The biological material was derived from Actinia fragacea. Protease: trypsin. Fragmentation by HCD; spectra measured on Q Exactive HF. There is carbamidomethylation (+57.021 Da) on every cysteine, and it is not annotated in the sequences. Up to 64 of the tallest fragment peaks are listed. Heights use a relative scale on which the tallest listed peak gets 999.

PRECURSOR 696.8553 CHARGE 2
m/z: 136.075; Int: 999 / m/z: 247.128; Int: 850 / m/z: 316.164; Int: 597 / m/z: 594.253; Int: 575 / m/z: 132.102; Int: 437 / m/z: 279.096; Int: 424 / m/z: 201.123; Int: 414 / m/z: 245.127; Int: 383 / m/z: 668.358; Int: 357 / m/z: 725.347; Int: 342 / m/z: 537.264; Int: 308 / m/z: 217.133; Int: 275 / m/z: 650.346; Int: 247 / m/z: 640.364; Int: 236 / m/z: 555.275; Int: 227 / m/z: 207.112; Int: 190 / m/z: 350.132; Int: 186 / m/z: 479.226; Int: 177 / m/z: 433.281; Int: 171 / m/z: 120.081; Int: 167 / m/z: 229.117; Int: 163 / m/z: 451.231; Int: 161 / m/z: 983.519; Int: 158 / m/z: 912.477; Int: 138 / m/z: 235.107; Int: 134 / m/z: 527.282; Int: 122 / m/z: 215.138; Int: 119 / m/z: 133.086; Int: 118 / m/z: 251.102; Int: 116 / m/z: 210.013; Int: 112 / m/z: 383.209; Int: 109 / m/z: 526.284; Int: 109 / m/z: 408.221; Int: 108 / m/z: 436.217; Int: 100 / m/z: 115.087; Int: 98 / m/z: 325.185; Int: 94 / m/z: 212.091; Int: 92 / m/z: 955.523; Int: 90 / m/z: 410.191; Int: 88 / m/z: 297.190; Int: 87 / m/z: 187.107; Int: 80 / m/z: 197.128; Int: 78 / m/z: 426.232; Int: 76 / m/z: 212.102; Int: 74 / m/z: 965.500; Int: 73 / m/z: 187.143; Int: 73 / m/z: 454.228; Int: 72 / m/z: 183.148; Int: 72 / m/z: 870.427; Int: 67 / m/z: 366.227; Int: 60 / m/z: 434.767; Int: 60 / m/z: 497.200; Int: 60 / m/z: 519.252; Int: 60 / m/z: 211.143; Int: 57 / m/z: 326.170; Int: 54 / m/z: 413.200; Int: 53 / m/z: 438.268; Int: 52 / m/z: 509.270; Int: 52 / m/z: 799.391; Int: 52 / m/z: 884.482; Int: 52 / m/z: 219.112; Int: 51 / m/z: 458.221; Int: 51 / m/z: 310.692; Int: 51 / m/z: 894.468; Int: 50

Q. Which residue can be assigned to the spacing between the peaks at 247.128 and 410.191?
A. It works out to 163.063, which fits tyrosine (Y) (residue mass 163.063).

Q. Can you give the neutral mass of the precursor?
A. 1391.696 Da, i.e. (m/z − 1.00728) × 2.

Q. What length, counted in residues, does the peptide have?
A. Residue count: 13.

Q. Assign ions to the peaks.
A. y1 (132.102) | y2 (247.128) | y3 (410.191) | y6 (725.347) | b2 (215.138) | b5 (458.221) | b6 (555.275) | b7 (668.358) | b9 (912.477) | b10 (983.519) | y2-H2O (229.117) | b2-H2O (197.128) | b3-H2O (326.170) | b6-H2O (537.264) | b7-H2O (650.346) | b9-H2O (894.468) | b10-H2O (965.500) | a2 (187.143) | a6 (527.282) | a7 (640.364) | a9 (884.482) | a10 (955.523) | internal PL-CO (183.148) | internal AY-CO (207.112) | internal PL (211.143) | internal GGP (212.102) | internal PF-CO (217.133) | internal FA (219.112) | internal AY (235.107) | internal PF (245.127) | internal YD-CO (251.102) | internal YD (279.096) | internal PFA (316.164) | internal GGPL (325.185) | internal AYD (350.132) | internal PFAY (479.226) | internal FAYD (497.200) | internal PFAYD (594.253) | immonium F (120.081) | immonium Y (136.075)

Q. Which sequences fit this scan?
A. ITEGGPLPFAYDI - 0.99

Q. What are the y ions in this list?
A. y1, y2, y3 and y6.

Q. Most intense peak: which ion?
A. That peak, m/z 136.075, is immonium Y: the immonium ion of tyrosine.

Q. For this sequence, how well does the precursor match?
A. Theoretical m/z 696.8559; mass error -0.9 ppm.

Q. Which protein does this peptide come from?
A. GFP-like non-fluorescent chromoprotein FP595 (LOC116302120, A0A6P8ILA5, Actinia tenebrosa), residues 45 to 57; it is shared, with other genes numbering 6.